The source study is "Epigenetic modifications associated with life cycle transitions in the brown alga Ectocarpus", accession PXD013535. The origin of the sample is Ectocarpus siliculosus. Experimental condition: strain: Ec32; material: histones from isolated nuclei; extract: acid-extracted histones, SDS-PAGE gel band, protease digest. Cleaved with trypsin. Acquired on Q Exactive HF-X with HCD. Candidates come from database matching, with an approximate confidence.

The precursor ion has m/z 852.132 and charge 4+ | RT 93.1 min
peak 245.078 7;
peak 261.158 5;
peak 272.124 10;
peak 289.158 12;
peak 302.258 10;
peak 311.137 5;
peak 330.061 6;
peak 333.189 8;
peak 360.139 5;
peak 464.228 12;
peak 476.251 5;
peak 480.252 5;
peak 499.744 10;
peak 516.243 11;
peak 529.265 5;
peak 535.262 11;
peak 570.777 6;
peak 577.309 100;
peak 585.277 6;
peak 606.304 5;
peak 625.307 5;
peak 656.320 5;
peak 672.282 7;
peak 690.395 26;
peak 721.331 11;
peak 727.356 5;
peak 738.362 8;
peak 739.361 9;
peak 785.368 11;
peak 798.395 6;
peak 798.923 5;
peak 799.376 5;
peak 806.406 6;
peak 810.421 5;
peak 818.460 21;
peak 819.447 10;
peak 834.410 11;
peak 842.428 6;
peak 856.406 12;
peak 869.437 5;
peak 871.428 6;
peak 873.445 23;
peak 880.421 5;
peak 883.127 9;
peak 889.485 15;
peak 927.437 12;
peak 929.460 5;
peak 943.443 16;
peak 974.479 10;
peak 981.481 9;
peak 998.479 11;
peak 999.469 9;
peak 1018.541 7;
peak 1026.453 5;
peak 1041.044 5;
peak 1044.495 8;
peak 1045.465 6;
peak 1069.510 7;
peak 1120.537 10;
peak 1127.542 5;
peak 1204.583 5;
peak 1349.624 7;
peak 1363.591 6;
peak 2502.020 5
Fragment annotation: internal ED 245.08; b3 272.12; y5^2 289.16; y3 333.19; y4 480.25; y5 577.31; b7 672.28; y6 690.40; b8 785.37; y7 818.46; b9 856.41; y8 889.49; b10 927.44; b11 998.48; y9 1018.54; b12 1069.51; y12 1363.59
Best match: AEAEAEALAAAAAASEVEEEEDDDEAQLPFSAR
Probability: 90%
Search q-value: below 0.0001 | From protein: ABC transporter-like (Esi_0120_0048, D7FIH0) | Order taken from the database: A1-A3, E4-A7, A13-E21, S31-R33